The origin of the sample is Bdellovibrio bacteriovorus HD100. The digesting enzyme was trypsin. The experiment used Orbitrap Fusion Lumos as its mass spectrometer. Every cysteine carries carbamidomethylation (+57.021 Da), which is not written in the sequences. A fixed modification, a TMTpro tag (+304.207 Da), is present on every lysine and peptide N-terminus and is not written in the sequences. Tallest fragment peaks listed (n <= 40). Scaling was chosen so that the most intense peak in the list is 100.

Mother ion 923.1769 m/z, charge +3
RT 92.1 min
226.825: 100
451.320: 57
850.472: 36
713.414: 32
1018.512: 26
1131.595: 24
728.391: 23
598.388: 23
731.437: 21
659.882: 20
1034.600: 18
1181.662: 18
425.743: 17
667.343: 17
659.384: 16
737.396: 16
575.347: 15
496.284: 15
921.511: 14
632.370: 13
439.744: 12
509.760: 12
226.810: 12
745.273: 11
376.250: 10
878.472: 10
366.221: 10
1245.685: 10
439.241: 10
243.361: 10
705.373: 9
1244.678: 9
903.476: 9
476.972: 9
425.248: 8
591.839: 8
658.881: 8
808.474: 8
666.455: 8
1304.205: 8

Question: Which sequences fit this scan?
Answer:
- AAQGVGDDLLQTLFLAHDFK | confident

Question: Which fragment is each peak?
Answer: [(451.32, "y(1)"), (598.39, "y(2)"), (713.41, "y(3)"), (850.47, "y(4)"), (425.74, "y(4)++"), (921.51, "y(5)"), (1034.60, "y(6)"), (1181.66, "y(7)"), (376.25, "b(1)"), (575.35, "b(3)"), (632.37, "b(4)"), (731.44, "b(5)"), (903.48, "b(7)"), (1018.51, "b(8)"), (1131.60, "b(9)"), (1244.68, "b(10)"), (1245.69, "b(10) isotope")]

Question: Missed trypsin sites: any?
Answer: The peptide contains none.